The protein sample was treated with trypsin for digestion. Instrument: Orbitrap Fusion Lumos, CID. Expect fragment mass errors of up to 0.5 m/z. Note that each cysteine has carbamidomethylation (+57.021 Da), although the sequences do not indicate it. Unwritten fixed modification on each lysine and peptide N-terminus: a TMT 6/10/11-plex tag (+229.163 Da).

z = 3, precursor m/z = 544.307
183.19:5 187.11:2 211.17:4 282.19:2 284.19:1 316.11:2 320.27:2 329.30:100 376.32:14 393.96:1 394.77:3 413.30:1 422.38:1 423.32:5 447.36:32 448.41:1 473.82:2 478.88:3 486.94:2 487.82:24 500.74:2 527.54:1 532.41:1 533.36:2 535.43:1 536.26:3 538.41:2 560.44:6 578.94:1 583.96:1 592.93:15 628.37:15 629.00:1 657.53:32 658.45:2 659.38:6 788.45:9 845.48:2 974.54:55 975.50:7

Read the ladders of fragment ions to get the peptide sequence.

The uncharged mass of the precursor at m/z 544.307 (3+) is 1629.899 Da.

The y series is read from the C-terminus and starts from water plus a proton (19.018):
y1 376.32: +357.30 = K(+229.16)
y2 447.36: +71.04 = A
y3 560.44: +113.08 = L/I
y4 657.53: +97.09 = P
End of the y ladder to MH+: 973.38 = a gap, left open

Series: b; read from: N-terminus; start: a proton (1.007):
b(n) 659.38: +658.37 = a gap, left open
b(n) 788.45: +129.07 = E
b(n) 845.48: +57.03 = G
b(n) 974.54: +129.06 = E

The steps fix <658.37>EGEPLAK, where a mass stands for residues that they leave open. Leu and Ile weigh the same, so both are written L.

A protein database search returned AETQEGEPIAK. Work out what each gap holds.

The gap of 658.37 is (tmt)-AETQ, calculated 658.349.
Calculated mass 1629.898 Da; observed 1629.899 Da.

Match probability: 99%
Marked peaks: 376.32 -> y1 | 447.36 -> y2 | 560.44 -> y3 | 657.53 -> y4 | 329.30 -> y4++ | 659.38 -> b4 | 788.45 -> b5 | 394.77 -> b5++ | 845.48 -> b6 | 423.32 -> b6++ | 974.54 -> b7 | 487.82 -> b7++ | 536.26 -> b8++ | 592.93 -> b9++ | 628.37 -> b10++ | 478.88 -> b7-H2O++ | 448.41 -> y2 isotope | 658.45 -> y4 isotope | 975.50 -> b7 isotope